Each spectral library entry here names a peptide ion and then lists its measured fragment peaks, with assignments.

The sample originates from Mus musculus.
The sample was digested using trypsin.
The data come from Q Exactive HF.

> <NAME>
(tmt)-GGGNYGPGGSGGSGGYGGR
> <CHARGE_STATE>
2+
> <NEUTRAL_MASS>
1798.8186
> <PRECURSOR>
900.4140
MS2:
  x: 136.076; int: 12; label: imm(Y)
  x: 158.092; int: 24; label: y1-NH3
  x: 175.119; int: 28; label: y1
  x: 186.153; int: 8
  x: 215.114; int: 8; label: y2-NH3
  x: 230.170; int: 100; label: intact tag
  x: 248.181; int: 8
  x: 259.196; int: 8; label: a1
  x: 264.100; int: 6
  x: 272.135; int: 12; label: y3-NH3
  x: 287.191; int: 12; label: b1
  x: 304.026; int: 7
  x: 344.213; int: 26; label: b2
  x: 376.275; int: 8
  x: 401.234; int: 11; label: b3
  x: 444.276; int: 8
  x: 487.283; int: 21; label: a4
  x: 515.277; int: 62; label: b4
  x: 545.276; int: 7
  x: 650.346; int: 66; label: a5
  x: 678.340; int: 27; label: b5
  x: 709.922; int: 20
  x: 735.361; int: 32; label: b6
  x: 767.343; int: 8; label: y9
  x: 854.372; int: 7; label: y10
  x: 889.435; int: 7; label: b8
  x: 968.418; int: 7; label: y12
  x: 1065.467; int: 25; label: y13
  x: 1122.488; int: 26; label: y14
  x: 1570.661; int: 9
  x: 1641.693; int: 9
  x: 1642.693; int: 24
Certainty: near certain

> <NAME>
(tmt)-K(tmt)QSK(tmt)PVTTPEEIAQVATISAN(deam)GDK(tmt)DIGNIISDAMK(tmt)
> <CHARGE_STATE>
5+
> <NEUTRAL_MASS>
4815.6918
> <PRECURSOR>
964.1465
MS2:
  x: 200.103; int: 9; label: internal-AQ
  x: 200.139; int: 5
  x: 227.103; int: 5; label: internal-PE
  x: 230.170; int: 32; label: intact tag
  x: 254.150; int: 5
  x: 299.171; int: 4; label: internal-AQV
  x: 356.145; int: 7; label: internal-PEE
  x: 376.276; int: 35; label: y1
  x: 507.316; int: 19; label: y2
  x: 520.003; int: 10; label: b8+++
  x: 578.354; int: 38; label: y3
  x: 580.392; int: 15; label: b4++
  x: 586.036; int: 5
  x: 595.368; int: 20; label: b10+++
  x: 629.050; int: 10
  x: 638.048; int: 13
  x: 638.382; int: 100; label: b11+++
  x: 645.341; int: 8; label: internal-N(deam)GDK(tmt)
  x: 664.455; int: 4
  x: 666.745; int: 8
  x: 675.742; int: 6
  x: 676.076; int: 47; label: b12+++
  x: 678.452; int: 14; label: b6++
  x: 693.380; int: 11; label: y4
  x: 699.423; int: 5
  x: 699.755; int: 41; label: b13+++
  x: 705.431; int: 16
  x: 728.976; int: 15; label: b7++
  x: 733.110; int: 5
  x: 742.107; int: 5
  x: 742.442; int: 46; label: b14+++
  x: 757.488; int: 7
  x: 760.367; int: 5
  x: 765.503; int: 5
  x: 770.494; int: 7; label: b8-H2O++
  x: 775.462; int: 8; label: b15+++
  x: 779.501; int: 37; label: b8++
  x: 780.412; int: 31; label: y5
  x: 882.010; int: 16; label: y12++
  x: 892.547; int: 22; label: b10++
  x: 893.497; int: 16; label: y6
  x: 918.437; int: 5
  x: 943.071; int: 12
  x: 956.569; int: 8
  x: 957.069; int: 80; label: b11++
  x: 968.035; int: 25; label: y14++
  x: 999.614; int: 4
  x: 1013.113; int: 5
  x: 1013.612; int: 28; label: b12++
  x: 1025.548; int: 15; label: y15++
  x: 1031.522; int: 4
  x: 1048.629; int: 8
  x: 1049.129; int: 40; label: b13++
  x: 1057.644; int: 6
  x: 1061.067; int: 11; label: y16++
  x: 1104.583; int: 16; label: y17++
  x: 1113.160; int: 28; label: b14++
  x: 1159.775; int: 6; label: b4
  x: 1161.124; int: 6; label: y18++
  x: 1177.642; int: 6; label: y9
  x: 1202.582; int: 4
  x: 1211.651; int: 6; label: y19++
  x: 1247.166; int: 4; label: y20++
  x: 1290.727; int: 5; label: y10
Certainty: near certain

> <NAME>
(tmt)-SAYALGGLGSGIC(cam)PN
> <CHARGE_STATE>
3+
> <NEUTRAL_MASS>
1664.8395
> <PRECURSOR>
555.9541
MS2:
  x: 120.081; int: 42
  x: 133.043; int: 15; label: imm(C(cam))
  x: 133.061; int: 12; label: y1
  x: 136.076; int: 15; label: imm(Y)
  x: 143.118; int: 7
  x: 158.093; int: 6
  x: 159.092; int: 12
  x: 167.082; int: 3
  x: 171.113; int: 9
  x: 173.150; int: 7
  x: 175.119; int: 14
  x: 183.113; int: 6
  x: 184.072; int: 3
  x: 188.160; int: 7
  x: 213.087; int: 16; label: y2-NH3
  x: 230.114; int: 62; label: y2
  x: 230.170; int: 100; label: intact tag
  x: 248.181; int: 78
  x: 315.260; int: 14
  x: 317.202; int: 8; label: b1
  x: 326.171; int: 10
  x: 343.255; int: 37
  x: 350.185; int: 3
  x: 359.190; int: 16
  x: 360.245; int: 6; label: a2
  x: 372.134; int: 4; label: y3-H2O
  x: 376.276; int: 60
  x: 377.239; int: 11
  x: 388.239; int: 25; label: b2
  x: 390.144; int: 11; label: y3
  x: 416.233; int: 9
  x: 425.239; int: 6
  x: 429.893; int: 6
  x: 439.224; int: 6
  x: 444.293; int: 19
  x: 451.730; int: 16
  x: 464.259; int: 8
  x: 472.907; int: 6
  x: 482.239; int: 10
  x: 487.271; int: 6
  x: 489.361; int: 19
  x: 508.274; int: 11
  x: 509.328; int: 8
  x: 513.334; int: 3
  x: 523.307; int: 12; label: a3
  x: 551.303; int: 53; label: b3
  x: 565.335; int: 8
  x: 575.806; int: 6
  x: 586.377; int: 3
  x: 589.805; int: 41
  x: 593.844; int: 10
  x: 600.336; int: 12
  x: 622.340; int: 72; label: b4
  x: 658.334; int: 8
  x: 668.419; int: 17
  x: 692.278; int: 6
  x: 710.231; int: 5
  x: 717.374; int: 6
  x: 722.855; int: 8
  x: 735.425; int: 17; label: b5
  x: 769.458; int: 22
  x: 792.447; int: 12; label: b6
  x: 849.467; int: 41; label: b7
  x: 1178.599; int: 7
Certainty: near certain